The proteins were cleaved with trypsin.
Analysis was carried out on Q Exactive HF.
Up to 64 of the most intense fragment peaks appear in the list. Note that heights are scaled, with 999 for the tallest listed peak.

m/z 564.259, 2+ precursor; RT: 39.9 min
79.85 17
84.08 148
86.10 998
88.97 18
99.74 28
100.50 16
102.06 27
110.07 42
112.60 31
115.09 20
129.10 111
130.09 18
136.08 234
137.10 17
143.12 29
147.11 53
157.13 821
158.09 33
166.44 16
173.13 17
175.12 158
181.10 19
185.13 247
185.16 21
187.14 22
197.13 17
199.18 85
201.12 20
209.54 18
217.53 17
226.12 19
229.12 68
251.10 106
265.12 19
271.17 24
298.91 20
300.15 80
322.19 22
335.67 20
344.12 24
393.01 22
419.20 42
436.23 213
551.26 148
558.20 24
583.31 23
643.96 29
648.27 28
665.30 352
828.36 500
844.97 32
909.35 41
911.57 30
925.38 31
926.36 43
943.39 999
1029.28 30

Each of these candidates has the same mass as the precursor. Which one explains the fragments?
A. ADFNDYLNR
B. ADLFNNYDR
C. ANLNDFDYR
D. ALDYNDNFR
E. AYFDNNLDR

Best fit: D

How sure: very high
Assignments: 86.10 -> L/I immonium, 136.08 -> Y immonium, 157.13 -> a2+, 158.09 -> y1-NH3+, 175.12 -> y1+, 185.13 -> b2+, 201.12 -> LD-CO internal, 229.12 -> LD internal, 300.15 -> b3+, 322.19 -> y2+, 344.12 -> NDN internal, 419.20 -> y3-NH3+, 436.23 -> y3+, 551.26 -> y4+, 648.27 -> y5-NH3+, 665.30 -> y5+, 828.36 -> y6+, 925.38 -> y7-H2O+, 926.36 -> y7-NH3+, 943.39 -> y7+